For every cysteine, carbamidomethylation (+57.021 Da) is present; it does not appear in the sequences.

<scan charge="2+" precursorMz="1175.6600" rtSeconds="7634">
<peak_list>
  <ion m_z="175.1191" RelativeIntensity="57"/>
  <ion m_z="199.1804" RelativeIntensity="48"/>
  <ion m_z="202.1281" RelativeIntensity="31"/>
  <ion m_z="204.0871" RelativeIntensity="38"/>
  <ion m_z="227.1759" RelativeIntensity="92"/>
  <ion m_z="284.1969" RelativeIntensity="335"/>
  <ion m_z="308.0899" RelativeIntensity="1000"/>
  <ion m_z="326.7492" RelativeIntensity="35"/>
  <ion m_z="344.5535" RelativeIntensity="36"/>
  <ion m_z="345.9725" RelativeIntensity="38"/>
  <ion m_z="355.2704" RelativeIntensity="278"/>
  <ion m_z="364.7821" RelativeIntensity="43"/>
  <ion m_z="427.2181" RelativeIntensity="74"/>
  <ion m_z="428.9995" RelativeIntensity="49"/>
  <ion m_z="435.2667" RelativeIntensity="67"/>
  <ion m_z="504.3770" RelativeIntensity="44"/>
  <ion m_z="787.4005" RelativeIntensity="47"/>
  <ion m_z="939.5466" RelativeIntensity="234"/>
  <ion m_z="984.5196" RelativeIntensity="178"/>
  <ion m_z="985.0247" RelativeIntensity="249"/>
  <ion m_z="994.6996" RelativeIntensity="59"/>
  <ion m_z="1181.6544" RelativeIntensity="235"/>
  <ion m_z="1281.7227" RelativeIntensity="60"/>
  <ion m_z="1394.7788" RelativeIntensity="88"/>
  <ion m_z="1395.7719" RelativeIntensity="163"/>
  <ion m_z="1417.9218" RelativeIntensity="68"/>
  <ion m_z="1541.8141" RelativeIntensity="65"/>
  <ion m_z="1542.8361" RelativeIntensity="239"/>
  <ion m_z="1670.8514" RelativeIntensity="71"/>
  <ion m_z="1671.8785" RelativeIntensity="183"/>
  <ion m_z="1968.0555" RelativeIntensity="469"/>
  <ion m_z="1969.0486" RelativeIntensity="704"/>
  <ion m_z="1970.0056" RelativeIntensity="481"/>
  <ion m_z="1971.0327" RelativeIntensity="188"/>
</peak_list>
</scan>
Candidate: LIGVPSLEFNVNQPFLFFIR - very likely
Modifications: none
Calculated mass: 2349.2885 Da
Matched intensity: 49%
Bonds covered: 10 of 19
Interpreted peaks:
- y1, 175.1191
- a2, 199.1804
- b2, 227.1759
- b3, 284.1969
- int. PSLE, 427.2181
- y3, 435.2667
- y7, 939.5466
- y16^2, 984.5196
- y16^2 M+1, 985.0247
- y9, 1181.6544
- y11, 1394.7788
- y12, 1541.8141
- y13, 1670.8514
- y16, 1968.0555
- y16 M+1, 1969.0486

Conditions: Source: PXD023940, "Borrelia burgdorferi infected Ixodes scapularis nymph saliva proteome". Experimental condition: organism: Ixodes scapularis; material: saliva. Peptides were generated by digestion with trypsin. The spectra were recorded on Q Exactive.